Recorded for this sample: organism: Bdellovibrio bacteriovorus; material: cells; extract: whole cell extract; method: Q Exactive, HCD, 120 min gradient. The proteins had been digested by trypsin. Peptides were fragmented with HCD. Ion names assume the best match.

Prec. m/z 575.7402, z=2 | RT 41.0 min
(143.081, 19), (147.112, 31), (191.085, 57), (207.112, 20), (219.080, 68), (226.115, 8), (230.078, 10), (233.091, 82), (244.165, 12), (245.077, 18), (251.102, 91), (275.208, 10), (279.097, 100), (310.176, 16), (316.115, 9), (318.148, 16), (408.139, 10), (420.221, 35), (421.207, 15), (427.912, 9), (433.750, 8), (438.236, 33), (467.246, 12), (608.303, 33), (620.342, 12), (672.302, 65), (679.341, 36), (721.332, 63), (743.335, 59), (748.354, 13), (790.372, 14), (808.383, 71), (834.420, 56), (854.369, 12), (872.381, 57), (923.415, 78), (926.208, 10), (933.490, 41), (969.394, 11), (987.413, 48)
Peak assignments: y1 +K = 147.11; y2 +Y = 310.18; y3 +Q = 438.24; y5 +SM(ox) = 672.30; y6 +A = 743.34; y7 +E = 872.38; y8 +D = 987.41; b2 +YD = 279.10; b3 +E = 408.14; y3-H2O = 420.22; y3-NH3 = 421.21; y5-CH4SO = 608.30; y6-CH4SO = 679.34; y7-CH4SO = 808.38; y7-H2O = 854.37; y8-CH4SO = 923.42; y8-H2O = 969.39; a2 = 251.10; int. DE = 245.08; int. DEA = 316.12
Best hit: YDEASM(ox)QYK
P(correct): 0.99
Formula: C49H71N11O19S
Error: +0.9 ppm
Bonds covered: 7 of 8
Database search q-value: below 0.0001